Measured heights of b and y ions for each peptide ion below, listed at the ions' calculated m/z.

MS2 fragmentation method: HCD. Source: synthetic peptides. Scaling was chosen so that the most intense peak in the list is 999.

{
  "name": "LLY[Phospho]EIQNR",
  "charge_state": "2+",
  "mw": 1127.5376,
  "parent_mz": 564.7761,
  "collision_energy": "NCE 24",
  "peaks": {"902.377": [999, "y_6"], "508.234": [500, "y_7++"], "227.175": [280, "b_2"], "417.220": [170, "y_3"], "659.347": [170, "y_5"], "470.205": [150, "b_3"], "599.248": [130, "b_4"], "530.305": [120, "y_4"], "289.162": [100, "y_2"], "1015.461": [100, "y_7"], "712.332": [50, "b_5"], "175.119": [30, "y_1"], "840.390": [30, "b_6"], "451.692": [10, "y_6++"]}
}

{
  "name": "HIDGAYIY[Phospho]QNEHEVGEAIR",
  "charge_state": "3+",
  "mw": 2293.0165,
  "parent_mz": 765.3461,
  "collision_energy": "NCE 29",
  "peaks": {"1022.444": [999, "y_17++"], "251.150": [420, "b_2"], "964.931": [310, "y_16++"], "1078.986": [240, "y_18++"], "900.901": [180, "y_14++"], "545.304": [160, "y_5"], "773.415": [160, "y_7"], "644.373": [150, "y_6"], "762.828": [130, "y_12++"], "819.370": [120, "y_13++"], "366.177": [100, "b_3"], "910.474": [100, "y_8"], "825.833": [90, "b_13++"], "175.119": [80, "y_1"], "657.299": [80, "b_6"], "1153.560": [80, "y_10"], "494.236": [70, "b_5"], "761.312": [70, "b_12++"], "968.399": [70, "b_16++"], "1039.517": [70, "y_9"], "1524.648": [70, "y_12"], "455.741": [60, "y_8++"], "770.383": [60, "b_7"], "1281.618": [60, "y_11"], "875.367": [50, "b_14++"], "577.283": [30, "y_10++"], "1003.918": [30, "b_17++"], "1384.557": [30, "b_11"], "359.240": [20, "y_3"], "520.262": [20, "y_9++"], "641.313": [20, "y_11++"], "936.420": [20, "y_15++"], "212.103": [10, "b_4++"]}
}

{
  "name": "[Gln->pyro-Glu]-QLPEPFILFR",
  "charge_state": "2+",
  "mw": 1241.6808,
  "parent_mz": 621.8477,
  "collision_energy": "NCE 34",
  "peaks": {"792.477": [999, "y_6"], "396.742": [250, "y_6++"], "435.271": [210, "y_3"], "548.355": [180, "y_4"], "695.424": [140, "y_5"], "322.176": [120, "b_3"], "921.508": [90, "b_8"], "175.119": [80, "y_1"], "1018.572": [50, "y_8"], "451.219": [20, "b_4"], "509.790": [20, "y_8++"], "225.123": [10, "b_2"]}
}

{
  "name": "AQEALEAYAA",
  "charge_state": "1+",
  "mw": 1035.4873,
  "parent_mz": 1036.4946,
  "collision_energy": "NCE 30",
  "peaks": {"329.146": [999, "b_3"], "400.183": [749, "b_4"], "200.103": [649, "b_2"], "713.346": [370, "b_7"], "642.309": [350, "b_6"], "513.267": [250, "b_5"]}
}

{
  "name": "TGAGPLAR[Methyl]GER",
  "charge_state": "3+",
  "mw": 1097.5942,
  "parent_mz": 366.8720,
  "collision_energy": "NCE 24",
  "peaks": {"499.281": [999, "y_10++"], "470.770": [749, "y_9++"], "435.251": [470, "y_8++"], "159.076": [160, "b_2"], "406.741": [140, "y_7++"], "175.119": [30, "y_1"], "230.114": [20, "b_3"], "398.227": [20, "b_9++"], "358.214": [10, "y_6++"]}
}

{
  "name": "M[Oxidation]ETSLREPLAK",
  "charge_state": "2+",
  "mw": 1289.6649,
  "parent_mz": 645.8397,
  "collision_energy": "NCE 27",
  "peaks": {"1144.567": [999, "b_10"], "428.287": [969, "y_4"], "218.150": [919, "y_2"], "863.393": [899, "b_7"], "1073.530": [859, "b_9"], "147.113": [839, "y_1"], "507.801": [529, "y_9++"], "1014.594": [529, "y_9"], "277.085": [450, "b_2"], "913.547": [340, "y_8"], "537.268": [330, "b_9++"], "572.787": [330, "b_10++"], "713.430": [240, "y_6"], "480.726": [210, "b_8++"], "432.200": [160, "b_7++"], "378.133": [150, "b_3"], "557.329": [130, "y_5"], "734.350": [130, "b_6"], "826.515": [110, "y_7"], "572.322": [60, "y_10++"], "1143.637": [50, "y_10"]}
}

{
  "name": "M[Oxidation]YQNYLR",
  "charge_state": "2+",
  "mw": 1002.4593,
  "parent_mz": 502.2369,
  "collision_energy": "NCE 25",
  "peaks": {"693.368": [999, "y_5"], "565.309": [579, "y_4"], "856.431": [280, "y_6"], "175.119": [240, "y_1"], "311.106": [240, "b_2"], "451.266": [200, "y_3"], "288.203": [180, "y_2"], "439.165": [130, "b_3"], "716.271": [50, "b_5"], "347.188": [40, "y_5++"], "553.208": [30, "b_4"], "428.719": [20, "y_6++"], "829.355": [20, "b_6"]}
}

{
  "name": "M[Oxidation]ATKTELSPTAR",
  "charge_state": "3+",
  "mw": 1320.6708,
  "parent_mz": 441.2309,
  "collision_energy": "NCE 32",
  "peaks": {"444.257": [999, "y_4"], "531.289": [430, "y_5"], "222.632": [390, "y_4++"], "347.204": [230, "y_3"], "175.119": [110, "y_1"], "644.373": [110, "y_6"], "678.313": [100, "b_6"], "874.463": [70, "y_8"], "219.080": [60, "b_2"], "246.156": [50, "y_2"], "266.148": [50, "y_5++"], "773.415": [50, "y_7"], "791.397": [30, "b_7"], "320.127": [20, "b_3"], "448.222": [20, "b_4"], "501.783": [20, "y_9++"], "339.660": [10, "b_6++"], "549.270": [10, "b_5"]}
}

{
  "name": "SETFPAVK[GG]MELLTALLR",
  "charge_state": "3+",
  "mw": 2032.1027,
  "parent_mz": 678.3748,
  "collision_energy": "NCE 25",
  "peaks": {"784.963": [999, "y_13++"], "573.372": [310, "y_5"], "909.021": [250, "y_15++"], "217.082": [190, "b_2"], "686.456": [190, "y_6"], "858.497": [190, "y_14++"], "318.130": [140, "b_3"], "472.324": [100, "y_4"], "799.540": [90, "y_7"], "651.384": [80, "y_10++"], "928.583": [70, "y_8"], "732.356": [60, "b_7"], "1059.623": [60, "y_9"], "401.287": [50, "y_3"], "465.198": [50, "b_4"], "700.918": [40, "y_11++"], "1234.577": [30, "b_10"], "1347.661": [30, "b_11"], "175.119": [20, "y_1"], "288.203": [20, "y_2"], "343.732": [20, "y_6++"], "617.792": [20, "b_10++"], "674.334": [20, "b_11++"], "736.437": [20, "y_12++"], "974.494": [20, "b_8"], "1301.761": [20, "y_10"], "287.190": [10, "y_5++"], "530.315": [10, "y_9++"], "633.288": [10, "b_6"], "730.876": [10, "b_12++"]}
}